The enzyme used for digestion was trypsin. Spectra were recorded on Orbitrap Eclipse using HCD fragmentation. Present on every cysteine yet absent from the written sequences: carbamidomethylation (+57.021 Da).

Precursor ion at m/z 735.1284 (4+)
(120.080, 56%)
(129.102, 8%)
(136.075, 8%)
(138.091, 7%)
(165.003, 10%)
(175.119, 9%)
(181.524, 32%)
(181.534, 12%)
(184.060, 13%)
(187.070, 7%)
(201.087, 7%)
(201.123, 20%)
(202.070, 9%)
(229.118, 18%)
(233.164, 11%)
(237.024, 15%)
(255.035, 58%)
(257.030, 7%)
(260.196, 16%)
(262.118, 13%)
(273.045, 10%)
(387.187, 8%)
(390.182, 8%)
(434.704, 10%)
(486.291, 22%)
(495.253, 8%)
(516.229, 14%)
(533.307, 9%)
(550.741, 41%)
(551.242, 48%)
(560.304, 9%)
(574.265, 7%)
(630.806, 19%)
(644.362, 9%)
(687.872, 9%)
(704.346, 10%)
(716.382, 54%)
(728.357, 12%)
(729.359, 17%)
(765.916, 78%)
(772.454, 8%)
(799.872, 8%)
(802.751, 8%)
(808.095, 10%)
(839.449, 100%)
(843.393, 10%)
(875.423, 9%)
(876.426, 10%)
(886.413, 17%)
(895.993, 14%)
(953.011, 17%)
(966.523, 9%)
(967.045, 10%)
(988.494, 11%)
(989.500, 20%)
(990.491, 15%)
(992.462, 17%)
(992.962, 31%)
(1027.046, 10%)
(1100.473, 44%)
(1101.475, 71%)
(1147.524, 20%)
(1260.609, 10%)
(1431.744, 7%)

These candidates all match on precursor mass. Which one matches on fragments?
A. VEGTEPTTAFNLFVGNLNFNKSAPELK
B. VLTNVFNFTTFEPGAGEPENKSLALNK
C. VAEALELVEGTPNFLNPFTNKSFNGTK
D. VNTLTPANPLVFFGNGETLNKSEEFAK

Candidate A. Totals of matched b and y ions: 18 for A, 1 for B, 0 for C and 0 for D.

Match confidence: secure, 99%
Peak annotations:
y15 2+	839.45
y14 2+	765.92
F immonium	120.08
y13 2+	716.38
y4	486.29
b11	1147.52
a2	201.12
b2	229.12
b9	886.41
y17 2+	953.01
y2	260.20
b5	516.23
y16 2+	895.99
internal FN	262.12
y22 3+	808.10
b12	1260.61
y6	644.36
y12 2+	687.87
y7	772.45
y1-H2O	129.10
b4	387.19
y13	1431.74
internal EG	187.07